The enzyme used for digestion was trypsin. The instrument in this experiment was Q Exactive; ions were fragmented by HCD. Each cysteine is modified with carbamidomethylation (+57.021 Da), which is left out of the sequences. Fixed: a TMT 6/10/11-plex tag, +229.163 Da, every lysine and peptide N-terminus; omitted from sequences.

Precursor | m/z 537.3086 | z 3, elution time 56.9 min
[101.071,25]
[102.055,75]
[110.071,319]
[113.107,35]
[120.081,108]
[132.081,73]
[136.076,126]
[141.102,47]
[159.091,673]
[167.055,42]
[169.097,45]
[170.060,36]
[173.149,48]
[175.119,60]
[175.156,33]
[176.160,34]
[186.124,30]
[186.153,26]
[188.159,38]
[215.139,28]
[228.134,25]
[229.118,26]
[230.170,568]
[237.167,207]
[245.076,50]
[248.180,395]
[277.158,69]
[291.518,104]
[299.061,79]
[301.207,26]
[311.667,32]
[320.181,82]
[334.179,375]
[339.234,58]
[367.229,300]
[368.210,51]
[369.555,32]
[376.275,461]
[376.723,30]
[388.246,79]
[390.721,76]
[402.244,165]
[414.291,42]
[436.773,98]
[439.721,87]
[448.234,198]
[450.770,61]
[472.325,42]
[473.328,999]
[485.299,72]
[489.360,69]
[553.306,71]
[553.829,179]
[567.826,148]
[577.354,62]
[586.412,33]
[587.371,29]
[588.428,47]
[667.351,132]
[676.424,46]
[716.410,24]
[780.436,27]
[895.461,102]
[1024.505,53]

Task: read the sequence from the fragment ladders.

At charge 3+, a precursor m/z of 537.3086 gives a neutral mass of 1608.904 Da.

Beginning at water plus a proton (19.018), read the y ions from the C-terminus:
y1 376.275: +357.257 = K(+229.16)
y2 473.328: +97.053 = P
y3 586.412: +113.084 = L/I
Step from the final y ion to the whole peptide (MH+): 1023.50 = an unassigned stretch

b ions: N-terminus first, starting mass one proton (1.007):
b1 367.229: +366.222 = H with the terminal +229.16
b2 553.306: +186.077 = W
b3 667.351: +114.045 = N
b4 780.436: +113.085 = L/I
b5 895.461: +115.025 = D
b6 1024.505: +129.044 = E
Between the last b ion and the whole peptide (MH+ - H2O): 567.40 = an unassigned stretch

Peptide match HWNLDELPK; calc. mass 1608.903 Da. The mass differences alone cannot distinguish L from I.

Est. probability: 0.99
Interpreted peaks:
102.055 imm E
110.071 imm H
159.091 imm W
228.134 internal NL
229.118 internal LD
230.170 intact tag
237.167 y2^2
245.076 internal DE
277.158 b2^2
334.179 b3^2
339.234 a1
367.229 b1
376.275 y1
390.721 b4^2
439.721 b5-NH3^2
448.234 b5^2
473.328 y2
553.306 b2
586.412 y3
667.351 b3
780.436 b4
895.461 b5
1024.505 b6